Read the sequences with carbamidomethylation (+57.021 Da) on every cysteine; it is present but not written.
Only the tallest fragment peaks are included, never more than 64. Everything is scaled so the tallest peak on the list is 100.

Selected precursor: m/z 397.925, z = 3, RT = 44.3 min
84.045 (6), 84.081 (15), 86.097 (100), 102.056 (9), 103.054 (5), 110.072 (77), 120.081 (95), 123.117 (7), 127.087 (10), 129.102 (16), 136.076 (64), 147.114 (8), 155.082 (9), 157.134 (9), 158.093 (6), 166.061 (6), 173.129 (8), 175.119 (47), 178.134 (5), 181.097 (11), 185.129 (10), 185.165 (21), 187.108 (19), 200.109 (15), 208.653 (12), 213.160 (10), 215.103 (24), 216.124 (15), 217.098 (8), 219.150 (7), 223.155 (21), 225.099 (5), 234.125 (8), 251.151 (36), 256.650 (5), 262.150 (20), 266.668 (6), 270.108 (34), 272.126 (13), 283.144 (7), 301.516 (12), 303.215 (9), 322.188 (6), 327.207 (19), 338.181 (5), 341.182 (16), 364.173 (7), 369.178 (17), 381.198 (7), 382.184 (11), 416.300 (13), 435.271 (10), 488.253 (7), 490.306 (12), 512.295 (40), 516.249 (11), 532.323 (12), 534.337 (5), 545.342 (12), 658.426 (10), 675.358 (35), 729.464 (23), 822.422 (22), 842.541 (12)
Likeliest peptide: VLHLALELKR
Match confidence: confident
Lower-ranked matches: none close
PTMs: none
Explained intensity: 38%
Bonds covered: 8 of 9
Protein: Probable acetyl-CoA acetyltransferase (OGH68_25190, A0ABY6IBR1)
Taxon: Streptomyces peucetius
Specificity: one end was not made by the enzyme
Order not fixed by the main ion series: V1-L2
Peak identities: immonium E-H2O (84.045), immonium K-NH3 (84.081), immonium L/I (86.097), immonium E (102.056), immonium H (110.072), y1-NH3+ (158.093), y1+ (175.119), a2+ (185.165), y3++ (208.653), b2+ (213.160), y2+ (303.215), int. HLA (322.188), y8+++ (327.207), y3+ (416.300), int. LHLA (435.271), y8++ (490.306), b5+ (534.337), y4+ (545.342), y5+ (658.426), y6+ (729.464), y7+ (842.541)

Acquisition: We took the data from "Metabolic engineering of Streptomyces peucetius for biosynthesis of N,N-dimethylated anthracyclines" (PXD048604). Biological source: Streptomyces peucetius subsp. caesius. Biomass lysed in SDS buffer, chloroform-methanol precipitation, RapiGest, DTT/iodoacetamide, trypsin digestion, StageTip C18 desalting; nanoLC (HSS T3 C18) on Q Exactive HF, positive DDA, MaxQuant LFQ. enzyme=trypsin. Mass spectrometer Q Exactive HF, fragmentation HCD.